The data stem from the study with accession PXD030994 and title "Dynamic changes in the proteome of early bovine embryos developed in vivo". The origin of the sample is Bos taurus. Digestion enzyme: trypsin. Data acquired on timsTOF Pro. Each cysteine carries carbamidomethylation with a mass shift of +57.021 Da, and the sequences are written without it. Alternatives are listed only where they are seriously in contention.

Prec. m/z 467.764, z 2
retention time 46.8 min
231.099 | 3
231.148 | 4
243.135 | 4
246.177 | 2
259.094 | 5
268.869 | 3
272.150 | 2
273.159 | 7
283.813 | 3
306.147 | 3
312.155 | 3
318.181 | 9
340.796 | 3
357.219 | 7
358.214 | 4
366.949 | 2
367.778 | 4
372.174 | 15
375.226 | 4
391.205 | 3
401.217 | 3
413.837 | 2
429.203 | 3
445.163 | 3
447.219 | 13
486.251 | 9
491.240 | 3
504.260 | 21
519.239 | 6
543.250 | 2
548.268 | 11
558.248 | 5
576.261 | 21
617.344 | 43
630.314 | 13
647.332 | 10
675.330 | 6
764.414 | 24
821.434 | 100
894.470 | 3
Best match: IEGFEVLK
Confidence: 0.95
Elemental formula: C44H71N9O13
Theoretical neutral mass: 933.5171 Da
Explained intensity: 43%
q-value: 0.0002
Taxon: Bos taurus
Order not fixed by the main ion series: G3-F4, L7-K8
Peak identities:
231.099 | 3 unknown
231.148 | 4 unknown
243.135 | 4 b2
246.177 | 2 unknown
259.094 | 5 unknown
268.869 | 3 unknown
272.150 | 2 unknown
273.159 | 7 unknown
283.813 | 3 unknown
306.147 | 3 unknown
312.155 | 3 unknown
318.181 | 9 unknown
340.796 | 3 unknown
357.219 | 7 unknown
358.214 | 4 unknown
366.949 | 2 unknown
367.778 | 4 unknown
372.174 | 15 unknown
375.226 | 4 unknown
391.205 | 3 unknown
401.217 | 3 unknown
413.837 | 2 unknown
429.203 | 3 unknown
445.163 | 3 unknown
447.219 | 13 b4
486.251 | 9 unknown
491.240 | 3 unknown
504.260 | 21 unknown
519.239 | 6 unknown
543.250 | 2 unknown
548.268 | 11 a5
558.248 | 5 b5-H2O
576.261 | 21 b5
617.344 | 43 unknown
630.314 | 13 unknown
647.332 | 10 a6
675.330 | 6 b6
764.414 | 24 unknown
821.434 | 100 y7
894.470 | 3 unknown